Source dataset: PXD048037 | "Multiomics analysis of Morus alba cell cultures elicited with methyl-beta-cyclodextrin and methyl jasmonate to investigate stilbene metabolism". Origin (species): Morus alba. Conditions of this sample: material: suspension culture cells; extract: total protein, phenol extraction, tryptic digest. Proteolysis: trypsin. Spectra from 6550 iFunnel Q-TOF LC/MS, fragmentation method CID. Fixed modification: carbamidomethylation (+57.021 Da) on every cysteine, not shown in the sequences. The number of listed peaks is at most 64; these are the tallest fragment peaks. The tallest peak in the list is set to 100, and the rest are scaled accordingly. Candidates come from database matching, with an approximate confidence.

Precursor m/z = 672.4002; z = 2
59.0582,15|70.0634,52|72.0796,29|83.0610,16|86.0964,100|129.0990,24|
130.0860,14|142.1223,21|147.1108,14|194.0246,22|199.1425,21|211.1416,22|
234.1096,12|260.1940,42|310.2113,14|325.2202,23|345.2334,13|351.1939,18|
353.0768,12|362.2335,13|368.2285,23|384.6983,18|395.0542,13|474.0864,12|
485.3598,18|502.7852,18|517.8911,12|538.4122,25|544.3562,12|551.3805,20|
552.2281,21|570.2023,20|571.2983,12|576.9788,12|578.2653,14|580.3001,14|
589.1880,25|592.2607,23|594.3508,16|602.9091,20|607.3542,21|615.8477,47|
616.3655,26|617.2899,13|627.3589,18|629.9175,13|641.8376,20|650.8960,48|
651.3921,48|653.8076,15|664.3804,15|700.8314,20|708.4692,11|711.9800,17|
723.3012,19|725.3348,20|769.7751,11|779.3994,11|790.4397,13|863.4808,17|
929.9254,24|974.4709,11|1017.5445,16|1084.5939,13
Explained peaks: 86.0964 [immonium L/I]; 70.0634 [immonium P]; 615.8477 [y10^2]; 260.1940 [y2]; 72.0796 [immonium V]; 211.1416 [b2]; 863.4808 [y7]; 1017.5445 [y8-NH3]; 130.0860 [y1-NH3]; 310.2113 [b3]; 147.1108 [y1]; 345.2334 [b6-H2O^2]; 1084.5939 [b9]
Assignment: IPVK[Carbamyl]LIFDDIK (medium, 80%)